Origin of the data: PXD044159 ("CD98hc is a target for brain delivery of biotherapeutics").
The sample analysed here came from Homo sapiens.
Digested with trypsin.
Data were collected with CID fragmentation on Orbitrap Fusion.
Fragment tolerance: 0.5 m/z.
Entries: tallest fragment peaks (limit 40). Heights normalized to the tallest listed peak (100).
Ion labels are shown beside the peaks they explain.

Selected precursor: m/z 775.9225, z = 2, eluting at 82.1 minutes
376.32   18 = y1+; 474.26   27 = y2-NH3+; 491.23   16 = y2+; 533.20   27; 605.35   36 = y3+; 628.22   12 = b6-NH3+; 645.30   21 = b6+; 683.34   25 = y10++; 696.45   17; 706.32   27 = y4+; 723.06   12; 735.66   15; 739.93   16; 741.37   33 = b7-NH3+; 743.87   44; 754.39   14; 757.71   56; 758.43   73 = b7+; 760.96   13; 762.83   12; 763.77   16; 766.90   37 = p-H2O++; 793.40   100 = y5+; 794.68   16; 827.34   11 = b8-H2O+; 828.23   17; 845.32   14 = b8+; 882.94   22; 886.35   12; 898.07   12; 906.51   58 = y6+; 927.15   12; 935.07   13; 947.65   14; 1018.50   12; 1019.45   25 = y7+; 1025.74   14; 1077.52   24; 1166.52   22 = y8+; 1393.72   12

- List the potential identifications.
  NAAQFLLSTNDK(+229.16)
Match confidence: 99%

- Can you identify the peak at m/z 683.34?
  m/z 683.34 is identified as y10++, representing the last 10 residues (AQFLLSTNDK), charge 2+.

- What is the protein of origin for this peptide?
  Serine/threonine-protein phosphatase 2A 55 kDa regulatory subunit B alpha isoform (PPP2R2A, P63151), residues 106 to 117.